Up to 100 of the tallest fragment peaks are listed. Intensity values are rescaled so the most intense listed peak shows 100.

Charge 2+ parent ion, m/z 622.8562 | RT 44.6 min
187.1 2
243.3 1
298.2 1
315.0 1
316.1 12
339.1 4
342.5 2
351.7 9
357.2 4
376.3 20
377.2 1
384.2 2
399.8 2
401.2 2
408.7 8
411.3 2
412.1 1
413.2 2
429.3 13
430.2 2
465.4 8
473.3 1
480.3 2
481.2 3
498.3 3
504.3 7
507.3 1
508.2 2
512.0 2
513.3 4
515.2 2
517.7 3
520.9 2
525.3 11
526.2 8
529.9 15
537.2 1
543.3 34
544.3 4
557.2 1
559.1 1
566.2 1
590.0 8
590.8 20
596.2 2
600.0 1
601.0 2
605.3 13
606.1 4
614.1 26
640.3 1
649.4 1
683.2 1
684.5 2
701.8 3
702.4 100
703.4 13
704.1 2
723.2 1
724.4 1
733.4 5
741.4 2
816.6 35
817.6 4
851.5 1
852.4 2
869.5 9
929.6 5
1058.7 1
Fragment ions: 702.4 [y4], 816.6 [y5], 543.3 [b5], 614.1 [precursor-H2O 2+], 376.3 [y1], 529.9 [y7 2+], 429.3 [b4], 703.4 [y4 iso1], 605.3 [y3], 316.1 [b3], 525.3 [b5-H2O], 351.7 [y4 2+], 869.5 [b8], 408.7 [y5 2+], 465.4 [y6 2+], 504.3 [y2], 929.6 [y6], 817.6 [y5 iso1], 544.3 [b5 iso1], 684.5 [y4-H2O], 399.8 [y5-H2O 2+], 187.1 [b2], 401.2 [a4], 520.9 [y7-H2O 2+], 430.2 [b4 iso1], 377.2 [y1 iso1]
Candidate sequences:
1. SVELNPTQK(+229.16) 99%
PTMs: a TMT 6/10/11-plex tag on K9
Error: +0.3 ppm
Cleavages seen: 7 of 8
Neutral mass: 1243.698 Da
Stretches of unproven order: S1-V2

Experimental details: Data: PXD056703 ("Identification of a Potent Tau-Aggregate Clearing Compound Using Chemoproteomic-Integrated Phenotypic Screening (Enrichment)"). In terms of species, the sample is from Homo sapiens. The sample: strain: SH-SY5Y; material: cell lysate; extract: streptavidin enrichment of probe-labelled proteins. The digest was prepared with trypsin. The measurements used Orbitrap Fusion Lumos as the mass spectrometer and CID for fragmentation. Low-resolution MS/MS; allow 0.5 m/z on fragment masses.